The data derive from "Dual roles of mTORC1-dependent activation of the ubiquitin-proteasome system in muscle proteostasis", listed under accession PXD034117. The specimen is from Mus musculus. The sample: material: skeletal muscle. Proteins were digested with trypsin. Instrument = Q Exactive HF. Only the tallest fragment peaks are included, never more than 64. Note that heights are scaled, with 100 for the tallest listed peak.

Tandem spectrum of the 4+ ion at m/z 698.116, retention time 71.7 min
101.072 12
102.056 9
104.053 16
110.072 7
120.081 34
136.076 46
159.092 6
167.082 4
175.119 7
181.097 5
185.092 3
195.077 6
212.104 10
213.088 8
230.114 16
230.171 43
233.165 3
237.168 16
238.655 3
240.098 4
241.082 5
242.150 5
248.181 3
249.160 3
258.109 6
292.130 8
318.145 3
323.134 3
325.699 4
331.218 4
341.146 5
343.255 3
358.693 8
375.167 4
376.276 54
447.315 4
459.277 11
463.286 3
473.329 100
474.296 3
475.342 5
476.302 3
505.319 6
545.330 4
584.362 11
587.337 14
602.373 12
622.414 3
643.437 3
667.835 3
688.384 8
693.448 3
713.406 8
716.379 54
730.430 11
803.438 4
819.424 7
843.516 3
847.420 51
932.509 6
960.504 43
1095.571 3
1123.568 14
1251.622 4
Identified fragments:
y1 +K[+229.1629]	376.276
y2 +P	473.329
y2^2+	237.168
y3 +E	602.373
y4 +Q	730.430
y5 +I	843.516
b1 +[+229.1629]-T	331.218
b2 +Q	459.277
b3 +Q	587.337
b4 +E	716.379
b5 +M	847.420
b6 +L	960.504
b7 +Y	1123.568
b8 +Q	1251.622
y3-H2O	584.362
y4-NH3	713.406
a4	688.384
a5	819.424
a6	932.509
a7	1095.571
QT-H2O internal	212.104
QT internal	230.114
QE-H2O internal	240.098
IQ internal	242.150
QE internal	258.109
YQ internal	292.130
immonium Q	101.072
immonium E	102.056
immonium M	104.053
immonium F	120.081
immonium Y	136.076
tag ion	230.171
Leading candidate: [+229.1629]-TQQEMLYQTQMSTFIQEPK[+229.1629] [firm]
PTMs: a TMT 6/10/11-plex tag on the N-terminus and a TMT 6/10/11-plex tag on K19
Formula: C117[13C]8H199N27[15N]2O38S2
Calculated mass: 2788.4181 Da
Intensity explained: 82%
Backbone bonds with an ion: 13 of 18
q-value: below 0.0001
Protein match: Titin (Ttn, A2ASS6)
Organism: Mus musculus